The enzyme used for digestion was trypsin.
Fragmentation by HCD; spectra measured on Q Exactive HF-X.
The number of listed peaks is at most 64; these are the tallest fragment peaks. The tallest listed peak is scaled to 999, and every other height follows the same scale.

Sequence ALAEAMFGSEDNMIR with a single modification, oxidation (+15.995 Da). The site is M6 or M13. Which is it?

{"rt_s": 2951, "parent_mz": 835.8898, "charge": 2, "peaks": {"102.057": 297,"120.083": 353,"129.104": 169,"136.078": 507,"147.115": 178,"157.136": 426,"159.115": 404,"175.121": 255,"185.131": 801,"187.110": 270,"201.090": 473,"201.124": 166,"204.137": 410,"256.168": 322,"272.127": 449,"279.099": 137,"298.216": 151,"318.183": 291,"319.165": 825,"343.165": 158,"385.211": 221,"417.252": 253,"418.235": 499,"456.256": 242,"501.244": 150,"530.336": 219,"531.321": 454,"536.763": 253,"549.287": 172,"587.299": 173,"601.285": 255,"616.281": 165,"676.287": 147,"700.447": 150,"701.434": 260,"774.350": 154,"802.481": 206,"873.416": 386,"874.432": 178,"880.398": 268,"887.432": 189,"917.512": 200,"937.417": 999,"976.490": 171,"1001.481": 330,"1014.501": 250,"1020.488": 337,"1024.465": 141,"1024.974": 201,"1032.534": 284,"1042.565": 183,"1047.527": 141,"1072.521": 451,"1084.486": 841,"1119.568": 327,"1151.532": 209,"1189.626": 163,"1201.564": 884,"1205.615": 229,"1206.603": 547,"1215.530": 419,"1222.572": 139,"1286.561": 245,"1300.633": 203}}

Agreement with y7 at 880.398, y8 at 937.417 and y9 at 1084.486 is found for M13 but not for M6. Site assignment: M13 (ALAEAMFGSEDNM(+15.99)IR).

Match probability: 99%
Peaks accounted for: {"y1": 175.121, "y4": 549.287, "y7": 880.398, "y8": 937.417, "y9": 1084.486, "y10": 1215.530, "y11": 1286.561, "b2": 185.131, "b3": 256.168, "b4": 385.211, "b5": 456.256, "b6": 587.299, "y8-CH4SO": 873.416, "y9-CH4SO": 1020.488, "y10-CH4SO": 1151.532, "y11-CH4SO": 1222.572, "a2": 157.136, "internal-AEA": 272.127, "Imm-E": 102.057, "Imm-F": 120.083}